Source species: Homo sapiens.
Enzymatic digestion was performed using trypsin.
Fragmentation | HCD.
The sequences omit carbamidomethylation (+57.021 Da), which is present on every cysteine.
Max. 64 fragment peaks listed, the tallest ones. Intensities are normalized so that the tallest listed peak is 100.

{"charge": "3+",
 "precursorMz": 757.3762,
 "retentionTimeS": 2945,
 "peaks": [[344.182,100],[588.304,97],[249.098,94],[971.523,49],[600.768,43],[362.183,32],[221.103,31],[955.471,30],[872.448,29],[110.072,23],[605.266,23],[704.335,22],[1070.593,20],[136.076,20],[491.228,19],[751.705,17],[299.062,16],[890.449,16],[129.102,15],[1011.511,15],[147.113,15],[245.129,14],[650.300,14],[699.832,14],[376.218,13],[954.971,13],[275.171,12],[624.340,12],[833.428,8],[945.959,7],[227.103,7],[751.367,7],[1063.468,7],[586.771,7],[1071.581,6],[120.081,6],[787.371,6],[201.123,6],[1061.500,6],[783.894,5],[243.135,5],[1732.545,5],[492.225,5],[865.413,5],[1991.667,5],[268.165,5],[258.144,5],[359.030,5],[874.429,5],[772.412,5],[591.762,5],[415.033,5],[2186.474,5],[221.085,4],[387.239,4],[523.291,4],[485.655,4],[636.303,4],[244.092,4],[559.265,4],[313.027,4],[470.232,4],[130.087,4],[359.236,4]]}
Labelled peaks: 147.113 (y1 +K), 275.171 (y2 +Q), 376.218 (y3 +T), 523.291 (y4 +F), 624.340 (y5 +T), 872.448 (y7 +TF), 971.523 (y8 +V), 1070.593 (y9 +V), 783.894 (y13++), 833.428 (y14++ +V), 890.449 (y15++ +N), 954.971 (y16++ +E), 1011.511 (y17++ +L), 249.098 (b2 +(pyro)-QH), 362.183 (b3 +L), 491.228 (b4 +E), 605.266 (b5 +N), 704.335 (b6 +V), 1063.468 (b9 +TEE), 600.768 (b10++ +H), 650.300 (b11++ +V), 699.832 (b12++ +V), 874.429 (b15++ +TFT), 129.102 (y1-H2O), 130.087 (y1-NH3), 258.144 (y2-NH3), 945.959 (y16-H2O++), 787.371 (b7-H2O), 591.762 (b10-H2O++), 865.413 (b15-H2O++), 221.103 (a2), 751.367 (parent-H2O+++), 751.705 (parent-NH3+++), 201.123 (int(VT)), 243.135 (int(LE)), 244.092 (int(EN)), 110.072 (immonium H), 120.081 (immonium F)
ID: (pyro)-QHLENVTEEHVVTFTFTQK
Match confidence: 99%
Modified residues: cyclisation to pyroglutamate on the N-terminus
Chemical formula: C102H152N26O33
Monoisotopic mass: 2269.1015 Da
Precursor mass error: +2.3 ppm
Taxon: Homo sapiens
Order not fixed by the main ion series: Q1-H2, T7-E9, T13-F14